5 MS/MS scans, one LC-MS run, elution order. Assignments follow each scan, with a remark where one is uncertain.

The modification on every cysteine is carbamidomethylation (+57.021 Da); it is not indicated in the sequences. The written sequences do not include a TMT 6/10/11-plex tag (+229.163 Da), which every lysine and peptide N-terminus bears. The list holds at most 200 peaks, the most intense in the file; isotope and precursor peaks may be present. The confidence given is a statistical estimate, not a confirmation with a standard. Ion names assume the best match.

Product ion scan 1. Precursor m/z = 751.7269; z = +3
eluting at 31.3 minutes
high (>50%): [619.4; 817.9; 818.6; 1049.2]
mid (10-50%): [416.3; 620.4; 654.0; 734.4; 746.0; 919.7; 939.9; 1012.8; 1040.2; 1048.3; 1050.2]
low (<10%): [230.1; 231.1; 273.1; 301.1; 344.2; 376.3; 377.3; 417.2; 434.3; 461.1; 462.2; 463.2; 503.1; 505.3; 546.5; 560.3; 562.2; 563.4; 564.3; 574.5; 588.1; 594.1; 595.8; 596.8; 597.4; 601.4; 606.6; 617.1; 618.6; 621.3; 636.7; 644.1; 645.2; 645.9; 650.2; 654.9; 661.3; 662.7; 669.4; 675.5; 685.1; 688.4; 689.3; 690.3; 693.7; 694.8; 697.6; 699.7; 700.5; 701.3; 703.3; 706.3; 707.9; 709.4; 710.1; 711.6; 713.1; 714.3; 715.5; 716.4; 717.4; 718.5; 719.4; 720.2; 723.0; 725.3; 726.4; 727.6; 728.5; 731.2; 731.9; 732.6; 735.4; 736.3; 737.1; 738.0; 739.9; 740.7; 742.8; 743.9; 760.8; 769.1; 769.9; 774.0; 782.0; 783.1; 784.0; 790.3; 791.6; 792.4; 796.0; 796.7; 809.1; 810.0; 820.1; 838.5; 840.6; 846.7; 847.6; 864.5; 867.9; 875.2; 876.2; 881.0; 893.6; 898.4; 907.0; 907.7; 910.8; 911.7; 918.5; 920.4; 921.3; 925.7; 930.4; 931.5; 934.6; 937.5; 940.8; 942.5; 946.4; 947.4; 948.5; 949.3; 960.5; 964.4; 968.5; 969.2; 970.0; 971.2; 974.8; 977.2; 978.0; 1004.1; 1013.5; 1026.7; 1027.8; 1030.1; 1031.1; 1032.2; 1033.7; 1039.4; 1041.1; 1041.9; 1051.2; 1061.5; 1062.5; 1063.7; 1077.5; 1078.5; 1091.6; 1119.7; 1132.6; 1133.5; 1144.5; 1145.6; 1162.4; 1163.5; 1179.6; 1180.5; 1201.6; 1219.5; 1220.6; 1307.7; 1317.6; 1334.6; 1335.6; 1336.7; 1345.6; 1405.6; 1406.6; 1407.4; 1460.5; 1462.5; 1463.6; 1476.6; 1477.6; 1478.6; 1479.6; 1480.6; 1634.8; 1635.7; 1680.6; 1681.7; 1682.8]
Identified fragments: 376.3 y1 | 619.4 y4 | 734.4 y5 | 546.5 y6^2 | 596.8 y7^2 | 654.0 y8^2 | 718.5 y9^2 | 783.1 y10^2 | 876.2 y12^2 | 919.7 y13^2 | 977.2 y14^2 | 416.3 b2 | 689.3 b5 | 947.4 b7 | 1061.5 b8 | 817.9 b11^2 | 939.9 b14^2 | 716.4 y5-H2O | 774.0 y10-H2O^2 | 809.1 b11-H2O^2 | 746.0 p-H2O^3 | 377.3 y1+i | 417.2 b2+i | 620.4 y4+i | 690.3 b5+i | 717.4 y5-H2O+i | 735.4 y5+i
Proposed sequence: ADSGEEENTKN[Deamidated]GGEK (confident, 99%)

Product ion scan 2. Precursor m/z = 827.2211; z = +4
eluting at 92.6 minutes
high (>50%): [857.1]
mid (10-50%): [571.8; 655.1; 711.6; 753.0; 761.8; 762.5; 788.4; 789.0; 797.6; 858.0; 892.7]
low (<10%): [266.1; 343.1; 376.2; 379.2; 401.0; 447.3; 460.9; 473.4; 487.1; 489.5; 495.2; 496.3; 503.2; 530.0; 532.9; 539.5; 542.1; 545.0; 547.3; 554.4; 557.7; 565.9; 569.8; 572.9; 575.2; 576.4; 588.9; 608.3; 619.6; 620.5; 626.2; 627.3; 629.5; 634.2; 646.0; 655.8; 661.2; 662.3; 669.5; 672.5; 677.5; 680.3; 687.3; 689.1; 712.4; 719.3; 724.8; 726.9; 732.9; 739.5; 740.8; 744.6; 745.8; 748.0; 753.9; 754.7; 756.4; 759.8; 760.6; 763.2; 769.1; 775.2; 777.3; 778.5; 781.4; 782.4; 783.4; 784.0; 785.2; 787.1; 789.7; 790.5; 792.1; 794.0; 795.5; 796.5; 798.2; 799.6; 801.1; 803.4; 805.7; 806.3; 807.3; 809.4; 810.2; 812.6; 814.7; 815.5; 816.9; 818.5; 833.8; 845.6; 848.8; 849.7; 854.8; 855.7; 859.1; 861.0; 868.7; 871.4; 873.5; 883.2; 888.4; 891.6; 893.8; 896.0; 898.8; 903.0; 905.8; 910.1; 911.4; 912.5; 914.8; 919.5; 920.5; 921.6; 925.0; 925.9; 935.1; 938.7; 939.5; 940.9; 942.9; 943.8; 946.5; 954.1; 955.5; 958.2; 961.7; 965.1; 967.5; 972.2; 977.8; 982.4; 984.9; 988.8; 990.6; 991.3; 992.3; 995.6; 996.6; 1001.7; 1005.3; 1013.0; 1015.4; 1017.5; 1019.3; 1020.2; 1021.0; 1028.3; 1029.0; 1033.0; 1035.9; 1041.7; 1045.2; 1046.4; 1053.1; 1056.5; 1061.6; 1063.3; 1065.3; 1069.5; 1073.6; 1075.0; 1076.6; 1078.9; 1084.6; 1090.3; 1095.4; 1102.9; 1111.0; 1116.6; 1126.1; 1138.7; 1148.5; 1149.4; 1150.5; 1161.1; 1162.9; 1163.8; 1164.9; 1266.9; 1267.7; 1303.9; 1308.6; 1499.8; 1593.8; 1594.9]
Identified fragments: 376.2 y1 | 1017.5 y7 | 857.1 y12^2 | 571.8 y12^3 | 892.7 y13^2 | 1028.3 y16^2 | 1138.7 b8 | 569.8 b8^2 | 655.1 b10^2 | 711.6 b11^2 | 761.8 b12^2 | 797.6 b13^2 | 753.0 b12-H2O^2 | 788.4 b13-H2O^2
Proposed sequence: ENNAVYAFLGLTAPPGSKEAE[Methyl]VQAK (tentative, 55%); ENNAVYAFLGLTAPPGSKE[Methyl]AEVQAK (doubtful, 25%); none of these (doubtful, 20%)
The peaks do not settle the modification site.

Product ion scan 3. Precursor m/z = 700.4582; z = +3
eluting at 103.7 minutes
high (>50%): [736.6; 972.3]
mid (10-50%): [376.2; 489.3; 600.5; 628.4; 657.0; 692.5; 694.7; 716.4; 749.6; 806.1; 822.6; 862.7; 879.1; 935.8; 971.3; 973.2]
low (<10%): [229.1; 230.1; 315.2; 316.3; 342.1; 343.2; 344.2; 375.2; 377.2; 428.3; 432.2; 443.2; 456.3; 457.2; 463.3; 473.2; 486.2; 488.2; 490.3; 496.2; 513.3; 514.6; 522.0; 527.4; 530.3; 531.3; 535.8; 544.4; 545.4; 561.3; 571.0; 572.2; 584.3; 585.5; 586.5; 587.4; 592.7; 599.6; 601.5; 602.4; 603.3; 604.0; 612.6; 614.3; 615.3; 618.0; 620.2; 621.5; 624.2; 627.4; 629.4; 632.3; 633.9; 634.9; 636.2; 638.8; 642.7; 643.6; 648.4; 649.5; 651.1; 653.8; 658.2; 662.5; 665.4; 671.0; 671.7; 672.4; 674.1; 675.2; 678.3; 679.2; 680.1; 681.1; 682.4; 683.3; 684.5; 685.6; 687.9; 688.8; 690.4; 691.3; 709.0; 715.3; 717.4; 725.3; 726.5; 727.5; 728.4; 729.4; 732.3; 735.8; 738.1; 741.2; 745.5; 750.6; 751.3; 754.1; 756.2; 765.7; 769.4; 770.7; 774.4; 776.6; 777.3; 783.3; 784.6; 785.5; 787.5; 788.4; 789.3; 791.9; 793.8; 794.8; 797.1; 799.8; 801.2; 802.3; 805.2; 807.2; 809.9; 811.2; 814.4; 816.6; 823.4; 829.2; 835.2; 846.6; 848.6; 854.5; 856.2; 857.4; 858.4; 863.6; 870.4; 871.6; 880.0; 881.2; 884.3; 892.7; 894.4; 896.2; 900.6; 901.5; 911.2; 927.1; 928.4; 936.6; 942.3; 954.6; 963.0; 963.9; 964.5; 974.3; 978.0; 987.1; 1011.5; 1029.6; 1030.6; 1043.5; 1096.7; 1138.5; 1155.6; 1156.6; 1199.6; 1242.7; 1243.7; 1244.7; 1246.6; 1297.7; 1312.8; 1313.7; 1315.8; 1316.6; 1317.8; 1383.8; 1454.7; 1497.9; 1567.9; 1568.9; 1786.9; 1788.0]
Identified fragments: 376.2 y1 | 489.3 y2 | 602.4 y3 | 716.4 y4 | 787.5 y5 | 900.6 y6 | 1029.6 y7 | 822.6 y11^2 | 879.1 y12^2 | 586.5 y12^3 | 343.2 b1 | 456.3 b2 | 513.3 b3 | 535.8 b6^2 | 600.5 b7^2 | 657.0 b8^2 | 692.5 b9^2 | 749.6 b10^2 | 806.1 b11^2 | 862.7 b12^2 | 315.2 a1 | 694.7 p-H2O^3 | 377.2 y1+i | 457.2 b2+i | 490.3 y2+i | 603.3 y3+i | 717.4 y4+i | 788.4 y5+i | 901.5 y6+i | 1030.6 y7+i
Proposed sequence: LLGD[Methyl]AKELANILK (tentative, 45%); LLGDAKE[Methyl]LANILK (doubtful, 20%); none of these (doubtful, 35%)
The peaks do not settle the modification site.

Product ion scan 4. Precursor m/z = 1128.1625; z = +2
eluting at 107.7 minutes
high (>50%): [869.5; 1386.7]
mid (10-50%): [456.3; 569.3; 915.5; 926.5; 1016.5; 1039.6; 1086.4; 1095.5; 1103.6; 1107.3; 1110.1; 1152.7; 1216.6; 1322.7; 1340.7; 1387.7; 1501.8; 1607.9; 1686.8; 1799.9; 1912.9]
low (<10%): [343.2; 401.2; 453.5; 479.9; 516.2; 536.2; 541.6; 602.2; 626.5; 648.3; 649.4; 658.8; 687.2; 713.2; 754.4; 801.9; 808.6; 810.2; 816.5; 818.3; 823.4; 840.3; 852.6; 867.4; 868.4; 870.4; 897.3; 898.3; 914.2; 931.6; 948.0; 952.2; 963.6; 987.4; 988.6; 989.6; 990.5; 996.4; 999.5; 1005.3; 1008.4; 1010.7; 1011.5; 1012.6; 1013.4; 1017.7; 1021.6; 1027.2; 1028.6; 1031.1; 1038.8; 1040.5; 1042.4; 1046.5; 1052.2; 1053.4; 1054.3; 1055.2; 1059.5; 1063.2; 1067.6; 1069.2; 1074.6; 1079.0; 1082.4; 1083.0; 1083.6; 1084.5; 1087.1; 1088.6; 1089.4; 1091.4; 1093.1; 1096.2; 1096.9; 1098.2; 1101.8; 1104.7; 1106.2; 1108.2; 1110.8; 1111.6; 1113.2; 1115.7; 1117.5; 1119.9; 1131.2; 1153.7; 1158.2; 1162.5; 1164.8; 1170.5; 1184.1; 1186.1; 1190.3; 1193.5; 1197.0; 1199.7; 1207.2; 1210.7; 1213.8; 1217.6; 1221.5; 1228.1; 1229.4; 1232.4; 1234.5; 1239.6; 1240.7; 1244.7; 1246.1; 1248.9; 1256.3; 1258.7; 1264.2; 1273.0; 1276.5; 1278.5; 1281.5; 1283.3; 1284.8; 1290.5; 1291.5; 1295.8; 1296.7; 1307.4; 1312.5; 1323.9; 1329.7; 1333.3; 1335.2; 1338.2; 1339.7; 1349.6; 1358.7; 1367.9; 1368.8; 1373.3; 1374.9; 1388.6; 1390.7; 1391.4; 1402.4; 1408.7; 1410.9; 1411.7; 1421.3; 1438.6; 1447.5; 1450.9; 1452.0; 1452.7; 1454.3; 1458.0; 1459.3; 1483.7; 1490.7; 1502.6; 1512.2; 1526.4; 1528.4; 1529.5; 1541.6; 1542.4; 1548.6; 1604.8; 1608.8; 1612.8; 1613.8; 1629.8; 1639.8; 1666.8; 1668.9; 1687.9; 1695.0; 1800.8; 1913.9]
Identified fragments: 401.2 y3 | 648.3 y5 | 818.3 y7 | 915.5 y8 | 1016.5 y9 | 1103.6 y10 | 1216.6 y11 | 1329.7 y12 | 1386.7 y13 | 1501.8 y14 | 1629.8 y15 | 1686.8 y16 | 1799.9 y17 | 1912.9 y18 | 343.2 b1 | 456.3 b2 | 569.3 b3 | 626.5 b4 | 754.4 b5 | 869.5 b6 | 926.5 b7 | 1039.6 b8 | 1152.7 b9 | 1239.6 b10 | 1340.7 b11 | 1607.9 b14 | 1086.4 y10-NH3 | 1368.8 y13-H2O | 1483.7 y14-H2O | 1612.8 y15-NH3 | 1668.9 y16-H2O | 1021.6 b8-H2O | 1322.7 b11-H2O | 649.4 y5+i | 870.4 b6+i | 1040.5 b8+i | 1104.7 y10+i | 1153.7 b9+i | 1217.6 y11+i | 1240.7 b10+i | 1387.7 y13+i | 1502.6 y14+i | 1608.8 b14+i | 1613.8 y15-NH3+i | 1687.9 y16+i | 1800.8 y17+i | 1913.9 y18+i
Proposed sequence: LIIGQN[Deamidated]GILSTPAVSCIIR (confident, 99%)

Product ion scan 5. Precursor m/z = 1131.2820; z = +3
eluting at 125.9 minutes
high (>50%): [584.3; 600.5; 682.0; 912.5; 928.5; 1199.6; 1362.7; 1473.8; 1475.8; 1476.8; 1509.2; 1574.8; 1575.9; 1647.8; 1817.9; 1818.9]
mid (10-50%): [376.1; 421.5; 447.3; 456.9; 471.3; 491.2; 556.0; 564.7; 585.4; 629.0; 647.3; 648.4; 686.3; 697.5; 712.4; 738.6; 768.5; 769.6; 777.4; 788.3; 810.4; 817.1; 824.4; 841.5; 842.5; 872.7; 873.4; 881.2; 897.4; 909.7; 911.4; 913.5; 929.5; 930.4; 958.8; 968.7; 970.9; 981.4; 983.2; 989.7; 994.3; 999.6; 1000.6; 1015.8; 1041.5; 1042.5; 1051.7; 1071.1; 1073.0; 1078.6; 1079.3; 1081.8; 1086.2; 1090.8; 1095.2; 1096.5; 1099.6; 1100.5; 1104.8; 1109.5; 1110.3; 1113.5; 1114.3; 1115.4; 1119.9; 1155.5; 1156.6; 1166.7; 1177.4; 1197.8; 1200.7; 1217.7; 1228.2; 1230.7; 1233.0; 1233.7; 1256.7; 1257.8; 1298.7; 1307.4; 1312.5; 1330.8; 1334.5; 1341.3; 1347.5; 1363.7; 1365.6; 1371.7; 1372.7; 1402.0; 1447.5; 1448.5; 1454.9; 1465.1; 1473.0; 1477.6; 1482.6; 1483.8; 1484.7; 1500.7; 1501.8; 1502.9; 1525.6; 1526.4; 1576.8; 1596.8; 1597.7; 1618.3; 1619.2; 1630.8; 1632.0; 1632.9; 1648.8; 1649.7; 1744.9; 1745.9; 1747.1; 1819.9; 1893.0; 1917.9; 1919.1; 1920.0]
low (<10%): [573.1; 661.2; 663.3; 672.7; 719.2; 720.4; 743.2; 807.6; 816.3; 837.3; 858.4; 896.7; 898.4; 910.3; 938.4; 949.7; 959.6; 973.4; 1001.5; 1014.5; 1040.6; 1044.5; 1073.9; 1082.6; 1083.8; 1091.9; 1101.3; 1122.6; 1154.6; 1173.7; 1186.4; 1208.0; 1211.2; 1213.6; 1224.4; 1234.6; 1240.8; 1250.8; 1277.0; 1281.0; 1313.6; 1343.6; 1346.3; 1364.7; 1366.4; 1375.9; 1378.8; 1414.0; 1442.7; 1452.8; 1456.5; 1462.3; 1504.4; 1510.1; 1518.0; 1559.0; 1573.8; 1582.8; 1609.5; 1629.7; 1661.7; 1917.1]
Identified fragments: 447.3 y2 | 697.5 y4 | 768.5 y5 | 928.5 y6 | 1041.5 y7 | 1155.5 y8 | 1256.7 y9 | 629.0 y9^2 | 1371.7 y10 | 1500.7 y11 | 1647.8 y12 | 1817.9 y14 | 909.7 y14^2 | 1015.8 y16^2 | 1240.8 y20^2 | 471.3 b3 | 712.4 b5 | 841.5 b6 | 912.5 b7 | 999.6 b8 | 1199.6 b10 | 1362.7 b11 | 1475.8 b12 | 1574.8 b13 | 1632.0 b14 | 816.3 b14^2 | 1744.9 b15 | 1233.0 b21^2 | 1509.2 b26^2 | 1629.7 y12-H2O | 584.3 y3 or b4 | 769.6 y5+i | 842.5 b6+i | 913.5 b7+i | 929.5 y6+i | 1000.6 b8+i | 1042.5 y7+i | 1156.6 y8+i | 1200.7 b10+i | 1257.8 y9+i | 1363.7 b11+i | 1372.7 y10+i | 1476.8 b12+i | 1501.8 y11+i | 1632.9 b14+i | 1648.8 y12+i | 1818.9 y14+i
Proposed sequence: IGALQEASEAYLVGLFEDTNLCAIHAK (confident, 99%)

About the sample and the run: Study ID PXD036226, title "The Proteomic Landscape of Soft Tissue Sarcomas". Source species: Homo sapiens. Proteomic profiling of formalin-fixed paraffin-embedded tumour specimens from 321 soft tissue sarcoma patients across 11 histological subtypes, to find molecular subgroups and prognostic signatures. Samples were multiplexed with TMT 11-plex alongside a pooled reference channel and fractionated, so each run holds a mix of patients. Conditions of this sample: material: formalin-fixed paraffin-embedded tumour tissue; clinical group: soft tissue sarcoma; mixed: 10 sarcoma patient samples plus pooled reference; fraction: high-pH fraction 05. The protease here was trypsin. Precursors were fragmented using CID; instrument: Orbitrap Fusion Lumos. Fragment tolerance: 0.5 m/z.